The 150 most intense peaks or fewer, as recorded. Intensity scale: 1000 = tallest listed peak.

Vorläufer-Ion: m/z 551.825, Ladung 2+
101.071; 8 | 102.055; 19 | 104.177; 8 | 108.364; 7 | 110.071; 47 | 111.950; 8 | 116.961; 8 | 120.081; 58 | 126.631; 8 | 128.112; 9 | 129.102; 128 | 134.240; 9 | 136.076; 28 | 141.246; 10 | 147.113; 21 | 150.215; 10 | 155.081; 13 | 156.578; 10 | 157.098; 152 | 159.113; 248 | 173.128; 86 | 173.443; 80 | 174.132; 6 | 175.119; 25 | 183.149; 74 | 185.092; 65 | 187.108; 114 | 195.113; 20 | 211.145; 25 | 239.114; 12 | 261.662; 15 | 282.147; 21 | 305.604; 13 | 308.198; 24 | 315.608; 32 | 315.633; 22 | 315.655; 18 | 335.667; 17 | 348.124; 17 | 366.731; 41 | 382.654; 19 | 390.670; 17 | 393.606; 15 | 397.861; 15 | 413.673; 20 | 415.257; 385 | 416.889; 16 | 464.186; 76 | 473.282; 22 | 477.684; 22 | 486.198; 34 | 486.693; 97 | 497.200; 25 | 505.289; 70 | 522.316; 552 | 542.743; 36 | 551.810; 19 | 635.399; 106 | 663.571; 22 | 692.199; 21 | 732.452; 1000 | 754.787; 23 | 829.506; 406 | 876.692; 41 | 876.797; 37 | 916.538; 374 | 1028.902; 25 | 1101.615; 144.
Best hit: SVSPPIPHLR - secure, 99%
Modifications: none; Elemental formula: C50H83N15O13; Calculated mass: 1101.6295 Da; Explained intensity: 72%; Bond coverage: 6 of 9; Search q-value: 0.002; Protein's organism: Homo sapiens; Residues the ladder does not order: S1-V2, P7-L9
Interpreted peaks: 110.071 (imm. H), 157.098 (internal SP-CO), 159.113 (a_2), 175.119 (y_1), 183.149 (internal PI-CO), 185.092 (internal SP), 187.108 (b_2), 195.113 (internal PP), 211.145 (internal PI), 282.147 (internal SPP), 308.198 (internal PPI), 366.731 (y_6++), 415.257 (y_7++), 505.289 (y_4-NH3), 522.316 (y_4), 635.399 (y_5), 732.452 (y_6), 829.506 (y_7), 916.538 (y_8)

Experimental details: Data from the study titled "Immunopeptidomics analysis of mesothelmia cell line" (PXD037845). The sample was sourced from Homo sapiens. Note that the peptides were measured with no protease digestion. Mass spectrometer: Orbitrap Fusion.